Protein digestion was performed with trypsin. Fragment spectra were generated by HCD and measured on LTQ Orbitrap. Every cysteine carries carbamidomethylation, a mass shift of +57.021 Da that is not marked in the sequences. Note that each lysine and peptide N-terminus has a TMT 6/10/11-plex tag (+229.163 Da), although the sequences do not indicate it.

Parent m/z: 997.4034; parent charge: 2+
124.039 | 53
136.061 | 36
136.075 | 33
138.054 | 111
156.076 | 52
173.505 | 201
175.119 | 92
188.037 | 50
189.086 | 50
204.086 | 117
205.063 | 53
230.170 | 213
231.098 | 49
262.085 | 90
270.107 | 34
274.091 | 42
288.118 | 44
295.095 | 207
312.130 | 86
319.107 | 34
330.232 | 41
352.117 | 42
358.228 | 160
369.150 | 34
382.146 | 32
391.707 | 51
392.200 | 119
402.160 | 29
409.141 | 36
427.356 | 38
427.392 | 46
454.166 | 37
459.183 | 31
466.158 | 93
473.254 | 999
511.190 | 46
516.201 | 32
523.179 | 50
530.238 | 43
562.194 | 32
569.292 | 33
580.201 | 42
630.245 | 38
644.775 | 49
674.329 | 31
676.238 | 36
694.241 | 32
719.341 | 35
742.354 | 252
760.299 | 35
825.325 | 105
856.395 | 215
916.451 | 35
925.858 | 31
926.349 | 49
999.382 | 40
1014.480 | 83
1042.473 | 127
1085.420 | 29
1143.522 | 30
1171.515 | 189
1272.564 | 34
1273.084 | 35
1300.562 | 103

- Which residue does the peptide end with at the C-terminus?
  E, glutamate.

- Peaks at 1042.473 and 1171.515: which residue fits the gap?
  Measured gap 129.042 versus residue mass 129.043: a match to glutamate (E).

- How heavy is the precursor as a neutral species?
  Using (m/z − 1.00728) × 2, the mass is 1992.792 Da.

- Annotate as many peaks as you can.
  y2 +M(ox)E	295.095
y3 +G	352.117
y4 +G	409.141
y5 +G	466.158
y6 +G	523.179
y7 +G	580.201
y9 +GG	694.241
b1 +Q	358.228
b2 +D	473.254
b5 +PGD	742.354
b6 +N	856.395
b7 +W	1042.473
b8 +E	1171.515
b9 +E	1300.562
y2-CH4SO	231.098
y3-CH4SO	288.118
y5-CH4SO	402.160
y6-CH4SO	459.183
y7-CH4SO	516.201
y7-H2O	562.194
y9-CH4SO	630.245
y9-H2O	676.238
a1	330.232
a7	1014.480
a8	1143.522
a9	1272.564
int GM(ox)	205.063
int GGM(ox)	262.085
int DPG	270.107
int GGGM(ox)	319.107
whole tag	230.170

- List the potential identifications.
  1) QDPGDNWEEGGGGGGGM(ox)E (confidence 99%)

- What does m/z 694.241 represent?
  The ion at m/z 694.241 is y9, corresponding to the last 9 residues (GGGGGGGME), charge 1+.

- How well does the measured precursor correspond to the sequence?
  Calculation gives m/z 997.4052, hence an error of -1.8 ppm.

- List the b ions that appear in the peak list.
  b1, b2, b5, b6, b7, b8 and b9.

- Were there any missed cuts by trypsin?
  Missed sites: 0.